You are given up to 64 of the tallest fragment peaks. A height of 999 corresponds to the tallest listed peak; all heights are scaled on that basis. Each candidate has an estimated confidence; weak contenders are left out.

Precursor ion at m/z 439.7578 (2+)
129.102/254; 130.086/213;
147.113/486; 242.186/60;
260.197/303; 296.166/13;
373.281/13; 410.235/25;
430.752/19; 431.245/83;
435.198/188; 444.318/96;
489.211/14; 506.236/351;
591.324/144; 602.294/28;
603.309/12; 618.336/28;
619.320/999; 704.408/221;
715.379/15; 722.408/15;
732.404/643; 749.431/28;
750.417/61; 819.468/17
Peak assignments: 129.10 -> y1-18; 130.09 -> y1-17; 147.11 -> y1; 242.19 -> y2-18; 260.20 -> y2; 373.28 -> y3; 430.75 -> precursor-18^2; 431.25 -> precursor-17^2; 435.20 -> b3; 444.32 -> y4; 489.21 -> b4-17; 506.24 -> b4; 591.32 -> a5; 602.29 -> b5-17; 619.32 -> b5; 704.41 -> a6; 715.38 -> b6-17; 722.41 -> y6; 732.40 -> b6
Candidate peptides:
1. RYDAILK (confidence 0.99)
Modified residues: none; Molecular formula: C40H67N11O11; Monoisotopic mass: 877.5022 Da; Explained intensity: 96%; Precursor neutral mass: 877.501 Da

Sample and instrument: Sample details: run type: standard. The method of fragmentation was HCD. These are synthetic peptides, not a digest.